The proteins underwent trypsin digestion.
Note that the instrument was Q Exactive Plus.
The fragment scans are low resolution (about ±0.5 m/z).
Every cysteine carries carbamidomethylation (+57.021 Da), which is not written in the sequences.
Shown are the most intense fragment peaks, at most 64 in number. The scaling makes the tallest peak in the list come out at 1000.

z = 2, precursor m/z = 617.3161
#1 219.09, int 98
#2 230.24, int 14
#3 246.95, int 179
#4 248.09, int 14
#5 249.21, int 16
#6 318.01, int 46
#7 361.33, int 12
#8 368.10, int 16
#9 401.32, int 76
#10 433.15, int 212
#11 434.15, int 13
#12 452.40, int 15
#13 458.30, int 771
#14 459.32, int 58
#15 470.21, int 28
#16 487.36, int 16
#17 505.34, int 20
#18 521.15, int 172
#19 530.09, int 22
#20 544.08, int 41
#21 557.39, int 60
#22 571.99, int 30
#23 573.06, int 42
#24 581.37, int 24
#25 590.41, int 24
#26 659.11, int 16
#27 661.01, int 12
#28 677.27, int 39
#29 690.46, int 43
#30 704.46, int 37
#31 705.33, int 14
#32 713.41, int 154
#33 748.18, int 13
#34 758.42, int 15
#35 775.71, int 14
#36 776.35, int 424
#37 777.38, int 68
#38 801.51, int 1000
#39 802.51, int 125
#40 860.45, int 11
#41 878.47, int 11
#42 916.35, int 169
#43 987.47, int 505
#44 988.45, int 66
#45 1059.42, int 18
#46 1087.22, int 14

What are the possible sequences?
  FVADPFVPGER [near certain]

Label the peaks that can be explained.
801.51 y7; 458.30 y4; 987.47 y9; 776.35 b7; 433.15 b4; 246.95 b2; 916.35 y8; 802.51 y7+i; 219.09 a2; 401.32 y7²⁺; 777.38 b7+i; 988.45 y9+i; 557.39 y5; 459.32 y4+i; 318.01 b3; 544.08 y10²⁺; 677.27 b6; 704.46 y6; 530.09 b5; 705.33 y6+i; 434.15 b4+i

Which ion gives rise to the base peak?
m/z: 801.51 | Ion: y7 | Description: the last 7 residues (PFVPGER), charge 1+